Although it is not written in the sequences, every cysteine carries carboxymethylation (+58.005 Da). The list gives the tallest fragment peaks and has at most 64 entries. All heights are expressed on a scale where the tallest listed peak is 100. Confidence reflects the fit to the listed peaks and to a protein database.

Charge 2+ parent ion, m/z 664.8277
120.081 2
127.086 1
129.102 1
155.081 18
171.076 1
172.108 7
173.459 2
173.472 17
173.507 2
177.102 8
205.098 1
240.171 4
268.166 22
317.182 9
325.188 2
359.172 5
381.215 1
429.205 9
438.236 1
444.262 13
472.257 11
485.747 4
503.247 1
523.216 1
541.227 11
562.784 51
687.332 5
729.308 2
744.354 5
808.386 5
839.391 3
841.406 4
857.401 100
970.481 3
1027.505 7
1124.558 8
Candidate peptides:
  GFPGLP[Oxidation]GPSGEP[Oxidation]GK: 75%
Identified fragments: 857.401 (y9); 562.784 (y12(2+)); 268.166 (PGL internal); 155.081 (PG internal); 444.262 (a5); 541.227 (P[Oxidation]GPSGE internal); 472.257 (b5); 317.182 (y3); 429.205 (y9(2+)); 177.102 (a2); 1124.558 (y12); 1027.505 (y11); 744.354 (y8); 687.332 (y7); 359.172 (b4); 485.747 (y10(2+)); 970.481 (y10); 839.391 (y9-H2O); 120.081 (imm(F)); 503.247 (y5); 381.215 (PGLP[Oxidation] internal); 438.236 (PGLP[Oxidation]G internal); 127.086 (PG-CO internal); 205.098 (b2); 171.076 (P[Oxidation]G internal); 129.102 (y1-H2O)

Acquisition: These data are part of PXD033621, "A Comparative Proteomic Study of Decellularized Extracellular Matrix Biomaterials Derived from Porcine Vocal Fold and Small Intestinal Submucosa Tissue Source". In terms of species, the sample is from Sus scrofa. Conditions of this sample: material: vocal fold; treatment: native (not decellularized). For digestion, trypsin was used. MS instrument: Orbitrap Fusion.